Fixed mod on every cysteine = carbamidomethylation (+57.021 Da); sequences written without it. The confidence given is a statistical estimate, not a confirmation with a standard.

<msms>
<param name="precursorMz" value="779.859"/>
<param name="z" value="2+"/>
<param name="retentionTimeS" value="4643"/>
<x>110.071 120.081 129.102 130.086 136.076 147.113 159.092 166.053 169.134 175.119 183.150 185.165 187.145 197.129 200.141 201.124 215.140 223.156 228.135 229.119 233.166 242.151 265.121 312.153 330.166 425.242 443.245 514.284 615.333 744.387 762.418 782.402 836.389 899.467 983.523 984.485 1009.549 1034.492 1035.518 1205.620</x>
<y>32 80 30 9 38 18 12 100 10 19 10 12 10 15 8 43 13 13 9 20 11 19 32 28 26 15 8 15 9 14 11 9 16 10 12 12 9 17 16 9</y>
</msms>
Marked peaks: 166.05 is y(1); 265.12 is y(2); 229.12 is b(2); 330.17 is b(3); 443.25 is b(4); 514.28 is b(5); 615.33 is b(6); 312.15 is b(3)-H2O; 425.24 is b(4)-H2O; 744.39 is b(7)-H2O; 201.12 is a(2); 187.15 is int. IT-CO; 197.13 is int. IT-H2O; 215.14 is int. IT; 120.08 is immonium F
Peptide: DITLATFMDQASVM[Oxidation] - 0.99
Modifications: oxidation on M14 | Formula: C66H107N15O24S2 | Calculated monoisotopic mass: 1557.7055 Da | Backbone bonds with an ion: 7 of 13 | Precursor neutral mass: 1557.703 Da | Order not fixed by the main ion series: D1-I2, F7-S12

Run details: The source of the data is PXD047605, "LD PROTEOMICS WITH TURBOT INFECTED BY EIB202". Sample organism: Scophthalmus maximus. The sample: material: liver lipid droplets; time: 48 hours post-injection; treatment: PBS injection (control). Cleavage enzyme: trypsin. Precursors were fragmented using HCD; instrument: Q Exactive HF.